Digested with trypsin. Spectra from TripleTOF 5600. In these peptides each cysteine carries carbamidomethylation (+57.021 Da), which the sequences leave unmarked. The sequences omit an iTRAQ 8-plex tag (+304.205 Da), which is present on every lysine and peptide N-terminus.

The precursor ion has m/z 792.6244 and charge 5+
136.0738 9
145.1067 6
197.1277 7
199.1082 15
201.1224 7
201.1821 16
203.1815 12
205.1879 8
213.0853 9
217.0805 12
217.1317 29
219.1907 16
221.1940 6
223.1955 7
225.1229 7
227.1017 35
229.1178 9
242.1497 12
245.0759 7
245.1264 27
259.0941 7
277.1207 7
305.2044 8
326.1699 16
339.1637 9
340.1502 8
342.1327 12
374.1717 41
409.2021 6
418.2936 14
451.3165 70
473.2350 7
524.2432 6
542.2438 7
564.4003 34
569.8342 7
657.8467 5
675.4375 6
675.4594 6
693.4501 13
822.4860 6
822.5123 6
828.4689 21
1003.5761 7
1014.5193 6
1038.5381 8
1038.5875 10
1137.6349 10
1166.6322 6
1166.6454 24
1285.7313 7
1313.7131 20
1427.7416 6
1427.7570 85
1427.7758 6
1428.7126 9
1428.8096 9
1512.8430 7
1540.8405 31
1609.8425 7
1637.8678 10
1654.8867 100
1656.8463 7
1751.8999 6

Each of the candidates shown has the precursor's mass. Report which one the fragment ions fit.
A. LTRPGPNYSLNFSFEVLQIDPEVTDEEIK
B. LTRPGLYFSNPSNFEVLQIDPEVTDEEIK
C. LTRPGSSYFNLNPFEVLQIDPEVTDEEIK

Chosen: C (LTRPGSSYFNLNPFEVLQIDPEVTDEEIK).

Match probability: 99%
Marked peaks: [(136.0738, "Imm-Y"), (199.1082, "internal PE-CO"), (201.1224, "internal VT"), (213.0853, "internal DP"), (217.0805, "internal TD"), (217.1317, "internal PF-CO"), (227.1017, "internal PE"), (229.1178, "internal EV"), (242.1497, "internal LQ"), (245.0759, "internal DE"), (245.1264, "internal PF"), (259.0941, "internal EE"), (326.1699, "internal IDP"), (374.1717, "internal PFE"), (418.2936, "b1"), (451.3165, "y1"), (473.2350, "internal PFEV"), (542.2438, "internal PEVTD"), (564.4003, "y2"), (675.4375, "b3"), (693.4501, "y3"), (822.4860, "y4"), (1003.5761, "b7"), (1014.5193, "b15^2"), (1137.6349, "y7"), (1166.6454, "b8"), (1313.7131, "b9"), (1427.7570, "b10"), (1512.8430, "a11"), (1540.8405, "b11"), (1637.8678, "b12-NH3"), (1654.8867, "b12")]